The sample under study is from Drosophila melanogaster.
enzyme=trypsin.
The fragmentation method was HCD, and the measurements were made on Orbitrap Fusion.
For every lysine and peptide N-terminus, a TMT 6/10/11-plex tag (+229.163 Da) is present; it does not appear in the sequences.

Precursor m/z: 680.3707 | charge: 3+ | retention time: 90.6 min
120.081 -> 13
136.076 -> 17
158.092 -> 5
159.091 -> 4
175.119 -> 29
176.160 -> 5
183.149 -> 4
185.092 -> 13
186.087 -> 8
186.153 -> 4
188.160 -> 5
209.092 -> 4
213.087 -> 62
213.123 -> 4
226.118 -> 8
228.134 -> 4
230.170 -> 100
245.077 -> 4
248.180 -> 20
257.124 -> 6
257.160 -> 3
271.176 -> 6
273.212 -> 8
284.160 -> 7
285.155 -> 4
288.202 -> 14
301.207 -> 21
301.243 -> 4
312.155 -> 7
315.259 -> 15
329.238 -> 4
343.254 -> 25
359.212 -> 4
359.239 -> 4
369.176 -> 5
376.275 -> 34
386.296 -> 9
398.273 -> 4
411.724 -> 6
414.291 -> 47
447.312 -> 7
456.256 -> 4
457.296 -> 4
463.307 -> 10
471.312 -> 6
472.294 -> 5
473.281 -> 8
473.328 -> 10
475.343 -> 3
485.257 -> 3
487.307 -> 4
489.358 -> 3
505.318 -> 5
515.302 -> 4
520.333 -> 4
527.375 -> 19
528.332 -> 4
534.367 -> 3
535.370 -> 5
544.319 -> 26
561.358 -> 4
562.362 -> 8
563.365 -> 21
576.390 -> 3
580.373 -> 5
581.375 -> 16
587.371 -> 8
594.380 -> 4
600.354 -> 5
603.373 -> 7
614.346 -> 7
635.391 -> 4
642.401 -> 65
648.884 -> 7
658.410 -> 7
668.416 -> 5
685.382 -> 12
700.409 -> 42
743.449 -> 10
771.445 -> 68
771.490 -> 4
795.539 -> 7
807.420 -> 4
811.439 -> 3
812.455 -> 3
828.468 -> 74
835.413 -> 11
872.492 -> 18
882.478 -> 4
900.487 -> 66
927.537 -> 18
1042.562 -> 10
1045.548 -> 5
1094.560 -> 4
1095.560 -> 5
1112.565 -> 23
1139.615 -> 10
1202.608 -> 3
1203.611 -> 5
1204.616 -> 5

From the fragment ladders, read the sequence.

The precursor m/z of 680.3707 at charge 3+ translates to a neutral mass of 2038.090 Da.

We read the y series from the C-terminus, starting from water plus a proton (19.018):
y1 175.119: +156.101 = R
y2 288.202: +113.083 = L/I
y3 359.239: +71.037 = A
y4 473.281: +114.042 = N
y5 544.319: +71.038 = A
y 700.409: +156.090 = perhaps R, or G + V (order unknown)
y 828.468: +128.059 = perhaps Q, or A + G (order unknown)
y 927.537: +99.069 = V
y 1042.562: +115.025 = D
y 1139.615: +97.053 = P
From the last y ion to the intact peptide (MH+): 899.48 = a gap, not read here

b ladder as read from the N-terminus, with a proton (1.007) as the base:
b1 301.207: +300.200 = A with the terminal +229.16
b2 414.291: +113.084 = L/I
b3 527.375: +113.084 = L/I
b4 642.401: +115.026 = D
b5 771.445: +129.044 = E
b6 900.487: +129.042 = E
b8 1112.565: +212.078 = perhaps D + P (order unknown)

Reading, N- to C-terminus: ALLDEEPDV[gap 128.059][gap 156.090]ANALR (unresolved stretches are given as masses). Any L could be I.

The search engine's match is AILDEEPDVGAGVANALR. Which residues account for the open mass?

128.059: GA, 128.059 by calculation
156.090: GV, 156.090 by calculation
Its calculated mass is 2038.090 Da, and the precursor gives 2038.090.

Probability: 0.99
Ions assigned: y1-NH3+ (158.092); y1+ (175.119); internal PD-CO (185.092); internal AN (186.087); internal PD (213.087); internal VGA (228.134); whole tag (230.170); internal DE (245.077); internal ANA (257.124); y2-NH3+ (271.176); a1+ (273.212); internal VAN (285.155); y2+ (288.202); b1+ (301.207); internal PDV (312.155); y3+ (359.239); internal PDVG (369.176); a2+ (386.296); b2+ (414.291); y4-NH3+ (456.256); y4+ (473.281); b3+ (527.375); y5+ (544.319); b4+ (642.401); y7+ (700.409); a5+ (743.449); b5+ (771.445); y9-NH3+ (811.439); y9+ (828.468); a6+ (872.492); b6-H2O+ (882.478); b6+ (900.487); y10+ (927.537); y11+ (1042.562); b8-H2O+ (1094.560); b8-H2O+ 13C (1095.560); b8+ (1112.565); y12+ (1139.615)